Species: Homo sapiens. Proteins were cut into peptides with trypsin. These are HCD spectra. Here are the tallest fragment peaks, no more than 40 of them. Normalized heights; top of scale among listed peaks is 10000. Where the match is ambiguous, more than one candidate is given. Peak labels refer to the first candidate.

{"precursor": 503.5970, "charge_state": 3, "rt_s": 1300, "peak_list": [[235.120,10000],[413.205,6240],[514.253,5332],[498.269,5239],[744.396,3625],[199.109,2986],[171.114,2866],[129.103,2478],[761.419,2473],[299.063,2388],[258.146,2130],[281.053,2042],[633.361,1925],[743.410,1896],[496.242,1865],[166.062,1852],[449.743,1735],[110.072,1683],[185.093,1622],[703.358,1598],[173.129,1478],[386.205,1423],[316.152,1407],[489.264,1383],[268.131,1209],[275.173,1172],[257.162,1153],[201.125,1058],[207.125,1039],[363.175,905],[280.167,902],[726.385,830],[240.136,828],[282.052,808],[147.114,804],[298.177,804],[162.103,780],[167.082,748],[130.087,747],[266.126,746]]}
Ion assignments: 147.114 y1 +K; 275.173 y2 +Q; 633.361 y5 +TKE; 761.419 y6 +Q; 449.743 y7^2 +H; 498.269 y8^2 +P; 199.109 b2 +TP; 514.253 b5 +SLD; 129.103 y1-18; 130.087 y1-17; 257.162 y2-18; 386.205 y3-18; 743.410 y6-18; 744.396 y6-17; 489.264 y8-18^2; 268.131 b3-18; 496.242 b5-18; 171.114 a2; 258.146 a3; 167.082 int PS-18; 173.129 int SL-28; 185.093 int PS; 201.125 int SL; 207.125 int PH-28; 235.120 int PH; 266.126 int HQ; 280.167 int PSL-18; 298.177 int PSL; 316.152 int SLD; 413.205 int PSLD; 110.072 immonium H
Peptide: TPSLDPHQTKEQK (prob. 0.99)
Bond coverage: 7 of 12; From protein: Signal transducer and activator of transcription 2 (STAT2, P52630); Position in protein: 185-197; Protein's organism: Homo sapiens; Precursor neutral mass: 1507.769 Da; Residues whose order the peaks leave open: T1-P2, S3-D5, T9-E11